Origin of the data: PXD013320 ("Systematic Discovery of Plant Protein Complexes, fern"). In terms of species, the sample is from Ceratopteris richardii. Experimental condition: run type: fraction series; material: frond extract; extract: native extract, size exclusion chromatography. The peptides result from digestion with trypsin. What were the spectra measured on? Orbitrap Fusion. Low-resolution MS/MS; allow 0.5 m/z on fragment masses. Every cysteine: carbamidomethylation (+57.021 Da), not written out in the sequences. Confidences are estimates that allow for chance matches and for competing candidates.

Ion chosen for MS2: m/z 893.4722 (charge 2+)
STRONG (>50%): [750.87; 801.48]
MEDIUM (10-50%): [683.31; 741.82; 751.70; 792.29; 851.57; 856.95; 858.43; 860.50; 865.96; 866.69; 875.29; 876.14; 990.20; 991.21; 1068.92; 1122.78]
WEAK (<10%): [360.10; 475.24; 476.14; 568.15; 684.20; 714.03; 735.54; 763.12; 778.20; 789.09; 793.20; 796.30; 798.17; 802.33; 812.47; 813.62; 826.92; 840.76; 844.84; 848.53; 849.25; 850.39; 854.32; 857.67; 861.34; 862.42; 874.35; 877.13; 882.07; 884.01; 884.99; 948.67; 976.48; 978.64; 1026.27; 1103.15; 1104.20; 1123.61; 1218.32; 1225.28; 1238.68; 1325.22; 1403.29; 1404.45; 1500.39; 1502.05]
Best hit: AITPGQDIVVTTDDGKR
Est. probability: 99%
Modified residues: none; Calculated mass: 1784.9268 Da; Mass error: +1.7 ppm; Bond coverage: 9 of 16; From protein: Aconitate hydratase (KP509_20G029300, A0A8T2SEQ8); Order taken from the database: P4-Q6, T11-D13, G15-R17
Fragment annotation: [(360.10, "y3+ +GKR"), (475.24, "y4+ +D"), (792.29, "y7+ +TTD"), (750.87, "y14++"), (801.48, "y15++ +T"), (858.43, "y16++ +I"), (568.15, "b6+"), (683.31, "b7+ +D"), (796.30, "b8+ +I"), (874.35, "y8-NH3+"), (741.82, "y14-H2O++"), (976.48, "b10-H2O+"), (684.20, "b7+ iso1"), (793.20, "y7+ iso1")]